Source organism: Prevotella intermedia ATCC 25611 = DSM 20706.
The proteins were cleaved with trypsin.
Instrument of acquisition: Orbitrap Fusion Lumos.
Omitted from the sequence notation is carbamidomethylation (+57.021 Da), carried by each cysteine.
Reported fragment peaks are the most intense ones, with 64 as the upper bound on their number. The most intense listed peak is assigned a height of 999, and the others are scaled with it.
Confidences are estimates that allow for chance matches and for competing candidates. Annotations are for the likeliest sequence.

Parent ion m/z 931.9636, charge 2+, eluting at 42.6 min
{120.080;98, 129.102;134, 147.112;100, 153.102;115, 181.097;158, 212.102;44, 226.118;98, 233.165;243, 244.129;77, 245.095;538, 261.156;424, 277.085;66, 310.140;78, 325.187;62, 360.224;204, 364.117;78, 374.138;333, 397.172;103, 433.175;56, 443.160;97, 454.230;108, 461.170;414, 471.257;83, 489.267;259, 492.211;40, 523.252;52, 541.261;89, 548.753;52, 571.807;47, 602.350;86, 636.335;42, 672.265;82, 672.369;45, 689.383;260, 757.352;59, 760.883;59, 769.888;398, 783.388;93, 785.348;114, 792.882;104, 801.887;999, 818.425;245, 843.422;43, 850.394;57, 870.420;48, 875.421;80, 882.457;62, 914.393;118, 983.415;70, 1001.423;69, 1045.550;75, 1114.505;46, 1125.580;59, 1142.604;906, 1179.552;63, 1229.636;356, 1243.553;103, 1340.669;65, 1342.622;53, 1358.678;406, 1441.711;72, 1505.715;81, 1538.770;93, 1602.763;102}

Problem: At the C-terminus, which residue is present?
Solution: K, that is, lysine.

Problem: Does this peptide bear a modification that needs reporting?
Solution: Yes. Modification entry: oxidation on M4.

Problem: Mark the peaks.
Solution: 147.112 y1; 360.224 y3; 489.267 y4; 602.350 y5; 689.383 y6; 818.425 y7; 1045.550 y9; 1142.604 y10; 571.807 y10^2; 1229.636 y11; 1358.678 y12; 1505.715 y13; 801.887 y14^2; 875.421 y15^2; 261.156 b2; 1602.763 b14; 129.102 y1-H2O; 244.129 y2-NH3; 471.257 y4-H2O; 1125.580 y10-NH3; 1340.669 y12-H2O; 1441.711 y13-CH4SO; 1538.770 y14-CH4SO; 769.888 y14-CH4SO^2; 792.882 y14-H2O^2; 843.422 y15-CH4SO^2; 233.165 a2; 212.102 int(PN); 245.095 int(PM[Oxidation]); 277.085 int(M[Oxidation]E); 325.187 int(PNI); 364.117 int(M[Oxidation]ES); 374.138 int(PM[Oxidation]E); 454.230 int(PNIE); 461.170 int(PM[Oxidation]ES); 541.261 int(PNIES); 672.265 int(PM[Oxidation]ESPN); 120.080 imm(F)

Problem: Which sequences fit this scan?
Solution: IFPM[Oxidation]ESPNIESIEVNK
P(correct): 99%
Competing matches: none in contention

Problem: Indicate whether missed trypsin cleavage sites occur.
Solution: Zero missed sites.

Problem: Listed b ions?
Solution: b2 and b14.

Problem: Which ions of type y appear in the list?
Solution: y1, y3, y4, y5, y6, y7, y9, y10, y11, y12, y13, y14 and y15.